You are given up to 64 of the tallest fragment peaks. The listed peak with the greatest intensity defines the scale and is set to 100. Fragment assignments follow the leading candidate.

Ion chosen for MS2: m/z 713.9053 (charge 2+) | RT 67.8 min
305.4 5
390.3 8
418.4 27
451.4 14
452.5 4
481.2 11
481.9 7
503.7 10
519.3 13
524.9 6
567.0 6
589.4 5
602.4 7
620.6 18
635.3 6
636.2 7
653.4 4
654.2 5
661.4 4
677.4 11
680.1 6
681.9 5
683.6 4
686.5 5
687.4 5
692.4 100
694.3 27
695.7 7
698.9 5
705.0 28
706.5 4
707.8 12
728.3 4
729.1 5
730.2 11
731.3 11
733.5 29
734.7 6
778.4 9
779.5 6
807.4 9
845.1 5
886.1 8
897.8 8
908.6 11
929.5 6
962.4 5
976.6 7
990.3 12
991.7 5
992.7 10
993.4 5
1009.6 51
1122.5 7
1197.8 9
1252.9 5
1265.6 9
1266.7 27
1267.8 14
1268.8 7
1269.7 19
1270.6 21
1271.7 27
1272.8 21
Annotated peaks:
- 390.3: a1
- 418.4: b1
- 481.2: y3-NH3
- 519.3: b2
- 602.4: b3-H2O
- 620.6: b3
- 677.4: y5-NH3
- 694.3: y5
- 705.0: parent-H2O++
- 733.5: b4
- 807.4: y6
- 908.6: y7
- 929.5: b6
- 1009.6: y8
- 1252.9: b8
Peptide candidates:
  [+304.2071]-ITTIPVC[+57.0215]YR	99%
PTMs: a TMTpro tag on the N-terminus and carbamidomethylation on C7
Calculated monoisotopic mass: 1425.7975 Da
Explained intensity: 34%
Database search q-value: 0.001
Source protein: DISP complex protein LRCH3 (LRCH3, Q96II8)
Residues: 230-238

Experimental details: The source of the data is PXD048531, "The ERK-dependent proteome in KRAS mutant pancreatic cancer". Derived from Homo sapiens. Sample conditions: material: cultured cells; health: pancreatic ductal adenocarcinoma (KRAS mutant); extract: total peptides (global proteome); multiplexed conditions: SCH772984 1 uM vs vehicle (DMSO), 1 h and 24 h; fraction: 16. Peptides were generated by digestion with trypsin. Which instrument and fragmentation? Orbitrap Fusion Lumos and CID. Expect fragment mass errors of up to 0.5 m/z.